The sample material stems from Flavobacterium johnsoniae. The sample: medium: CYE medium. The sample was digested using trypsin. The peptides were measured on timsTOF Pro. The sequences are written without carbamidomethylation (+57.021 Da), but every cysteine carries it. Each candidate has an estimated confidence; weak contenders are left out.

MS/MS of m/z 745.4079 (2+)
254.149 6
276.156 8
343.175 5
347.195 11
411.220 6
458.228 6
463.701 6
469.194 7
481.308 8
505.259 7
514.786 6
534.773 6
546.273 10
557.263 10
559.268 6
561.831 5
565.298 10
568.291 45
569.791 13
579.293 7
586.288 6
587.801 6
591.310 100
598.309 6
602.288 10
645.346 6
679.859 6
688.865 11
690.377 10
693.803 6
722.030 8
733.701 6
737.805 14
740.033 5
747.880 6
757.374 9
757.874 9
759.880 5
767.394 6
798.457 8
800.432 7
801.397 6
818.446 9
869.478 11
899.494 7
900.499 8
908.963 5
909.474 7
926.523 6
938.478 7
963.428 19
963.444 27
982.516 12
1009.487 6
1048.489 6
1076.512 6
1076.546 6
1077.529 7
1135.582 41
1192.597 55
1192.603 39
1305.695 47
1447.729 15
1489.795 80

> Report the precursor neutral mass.
(m/z − 1.00728) × 2 = 1488.801 Da.

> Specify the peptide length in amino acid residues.
14 residues in total.

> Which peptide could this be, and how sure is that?
IAIGPGYQVPFAEK
Est. probability: 0.99

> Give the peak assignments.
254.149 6 unassigned
276.156 8 y2
343.175 5 unassigned
347.195 11 y3
411.220 6 unassigned
458.228 6 unassigned
463.701 6 unassigned
469.194 7 unassigned
481.308 8 unassigned
505.259 7 unassigned
514.786 6 unassigned
534.773 6 unassigned
546.273 10 unassigned
557.263 10 unassigned
559.268 6 unassigned
561.831 5 unassigned
565.298 10 unassigned
568.291 45 y10++
569.791 13 unassigned
579.293 7 unassigned
586.288 6 unassigned
587.801 6 y11-H2O++
591.310 100 y5
598.309 6 unassigned
602.288 10 unassigned
645.346 6 unassigned
679.859 6 y13-H2O++
688.865 11 y13++
690.377 10 y6
693.803 6 unassigned
722.030 8 unassigned
733.701 6 unassigned
737.805 14 unassigned
740.033 5 unassigned
747.880 6 unassigned
757.374 9 unassigned
757.874 9 unassigned
759.880 5 unassigned
767.394 6 unassigned
798.457 8 unassigned
800.432 7 b8
801.397 6 unassigned
818.446 9 y7
869.478 11 unassigned
899.494 7 b9
900.499 8 b9 13C
908.963 5 unassigned
909.474 7 unassigned
926.523 6 unassigned
938.478 7 unassigned
963.428 19 unassigned
963.444 27 unassigned
982.516 12 unassigned
1009.487 6 unassigned
1048.489 6 unassigned
1076.512 6 unassigned
1076.546 6 unassigned
1077.529 7 unassigned
1135.582 41 y10
1192.597 55 y11
1192.603 39 unassigned
1305.695 47 y12
1447.729 15 unassigned
1489.795 80 unassigned